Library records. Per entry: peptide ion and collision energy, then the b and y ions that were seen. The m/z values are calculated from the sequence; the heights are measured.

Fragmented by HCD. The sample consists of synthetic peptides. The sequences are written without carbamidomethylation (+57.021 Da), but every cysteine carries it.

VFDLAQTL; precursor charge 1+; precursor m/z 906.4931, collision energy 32
362.171 1000 = b3, 247.144 148 = b2, 132.102 91 = y1, 475.255 83 = b4, 546.292 82 = b5
233.150 59 = y2, 361.208 34 = y3, 674.351 16 = b6, 775.398 7 = b7, 432.245 5 = y4

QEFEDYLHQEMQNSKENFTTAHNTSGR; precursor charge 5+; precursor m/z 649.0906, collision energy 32
534.263 1000 = y5, 671.322 529 = y6, 336.165 523 = y6(2+), 773.017 393 = y20(3+), 667.808 393 = y12(2+)
420.220 353 = y4, 742.359 317 = y7, 832.393 301 = y15(2+), 175.119 286 = y1, 731.855 285 = y13(2+)
843.407 273 = y8, 775.371 243 = y14(2+), 727.331 237 = y19(3+), 258.108 233 = b2, 603.286 223 = y11(2+)
472.731 190 = y9(2+), 422.207 180 = y8(2+), 371.683 174 = y7(2+), 546.265 156 = y10(2+), 684.645 156 = y18(3+)
944.454 150 = y9, 597.951 116 = y16(3+), 319.172 86 = y3, 555.264 83 = y15(3+), 232.140 74 = y2

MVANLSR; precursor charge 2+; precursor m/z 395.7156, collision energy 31
560.315 1000 = y5, 659.383 305 = y6, 489.278 139 = y4, 231.116 116 = b2, 175.119 67 = y1
375.235 55 = y3, 262.151 35 = y2, 302.153 14 = b3

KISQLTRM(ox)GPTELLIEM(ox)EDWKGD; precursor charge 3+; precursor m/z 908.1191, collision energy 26
792.943 1000 = b14(2+), 736.401 788 = b13(2+), 1109.558 766 = b19(2+), 849.485 694 = b15(2+), 505.241 506 = y4
319.161 491 = y3, 679.858 412 = b12(2+), 914.006 368 = b16(2+), 1202.598 355 = b20(2+), 1241.085 314 = y21(2+)
1025.388 310 = y8, 1138.472 283 = y9, 242.186 194 = b2, 134.045 165 = y1, 1052.045 137 = b18(2+)
987.524 133 = b17(2+), 1297.627 113 = y22(2+), 1133.540 94 = y19(2+), 896.345 91 = y7, 620.267 82 = y5
1251.556 76 = y10, 516.287 62 = b9(2+), 570.361 61 = b5, 626.282 46 = y10(2+)

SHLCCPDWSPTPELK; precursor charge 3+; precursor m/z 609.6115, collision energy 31
684.393 1000 = y6, 486.292 845 = y4, 870.323 691 = b7, 771.425 654 = y7, 658.244 648 = b5
260.197 303 = y2, 147.113 271 = y1, 338.182 258 = b3, 957.504 246 = y8, 225.098 224 = b2
498.213 202 = b4, 342.700 189 = y6(2+), 587.340 95 = y5, 1072.531 87 = y9, 528.705 81 = b8(2+)

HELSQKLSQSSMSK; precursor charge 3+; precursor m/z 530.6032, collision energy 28
754.340 1000 = y7, 662.350 586 = y12(2+), 726.872 509 = y13(2+), 267.109 475 = b2, 418.735 467 = b7(2+)
867.424 446 = y8, 595.283 326 = b5, 723.378 247 = b6, 539.249 208 = y5, 234.145 193 = y2
605.808 182 = y11(2+), 147.113 169 = y1, 667.308 165 = y6, 380.193 164 = b3, 498.263 130 = y9(2+)
462.251 107 = b8(2+), 467.225 103 = b4, 722.348 98 = b13(2+), 613.312 93 = b11(2+), 434.216 85 = y8(2+)
452.217 78 = y4, 995.519 59 = y9, 526.280 55 = b9(2+), 365.185 53 = y3, 678.832 51 = b12(2+)
562.292 27 = y10(2+)

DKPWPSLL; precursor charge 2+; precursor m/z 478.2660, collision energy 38
132.102 1000 = y1, 245.186 317 = y2, 527.261 271 = b4, 429.271 232 = y4, 244.129 140 = b2
341.182 110 = b3, 711.346 104 = b6, 264.134 53 = b4(2+), 624.314 42 = b5, 332.218 37 = y3
824.430 28 = b7, 312.661 25 = b5(2+), 615.350 23 = y5, 356.177 15 = b6(2+)

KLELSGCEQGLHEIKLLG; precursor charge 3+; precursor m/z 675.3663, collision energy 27
797.898 1000 = b14(2+), 918.488 773 = b16(2+), 189.123 716 = y2, 861.946 692 = b15(2+), 891.956 589 = y16(2+)
741.356 573 = b13(2+), 676.835 537 = b12(2+), 770.893 482 = y14(2+), 242.186 472 = b2, 405.248 422 = y7(2+)
948.498 412 = y17(2+), 827.435 369 = y15(2+), 727.377 294 = y13(2+), 371.229 277 = b3, 430.302 250 = y4
484.313 226 = b4, 809.488 219 = y7, 917.440 172 = b8, 554.330 157 = y10(2+), 543.386 146 = y5
672.429 145 = y6, 302.207 142 = y3, 1215.604 112 = b11, 490.300 111 = y9(2+), 551.763 106 = b10(2+)
571.345 100 = b5, 1102.520 99 = b10, 618.851 84 = y11(2+), 286.176 83 = b5(2+), 628.366 78 = b6
788.397 74 = b7, 1045.498 65 = b9, 979.594 58 = y9, 608.306 57 = b11(2+), 698.866 53 = y12(2+)
461.790 50 = y8(2+), 459.223 46 = b8(2+), 523.253 45 = b9(2+)

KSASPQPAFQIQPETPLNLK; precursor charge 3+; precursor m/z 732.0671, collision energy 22
911.520 1000 = y8, 456.263 471 = y8(2+), 642.341 469 = b12(2+), 578.311 356 = b11(2+), 521.769 332 = b10(2+)
1042.532 184 = b10, 599.315 165 = b6, 1039.578 130 = y9, 1155.616 105 = b11, 767.405 102 = b8
1283.674 98 = b12, 914.473 94 = b9, 584.377 88 = y5, 457.740 87 = b9(2+), 520.293 75 = y9(2+)
798.443 61 = y14(2+), 374.203 59 = b4, 1152.662 48 = y10, 384.206 38 = b8(2+), 576.835 36 = y10(2+)
814.467 31 = y7, 640.864 25 = y11(2+), 805.912 18 = b15(2+), 348.687 18 = b7(2+), 1024.544 18 = b19(2+)
714.398 18 = y12(2+), 287.171 17 = b3, 147.113 13 = y1, 260.197 12 = y2, 690.867 9 = b13(2+)
1280.721 8 = y11, 954.515 8 = y17(2+), 968.002 5 = b18(2+), 696.367 5 = b7, 292.692 4 = y5(2+)

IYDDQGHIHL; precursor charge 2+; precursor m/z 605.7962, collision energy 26
934.438 1000 = y8, 549.254 602 = y9(2+), 1097.501 320 = y9, 277.155 222 = b2, 540.249 196 = b9(2+)
467.723 183 = y8(2+), 819.411 164 = y7, 704.384 120 = y6, 576.325 106 = y5, 269.161 97 = y2
829.348 69 = b7, 507.209 68 = b4, 392.182 66 = b3, 942.432 65 = b8, 382.245 44 = y3
132.102 37 = y1, 410.209 33 = y7(2+)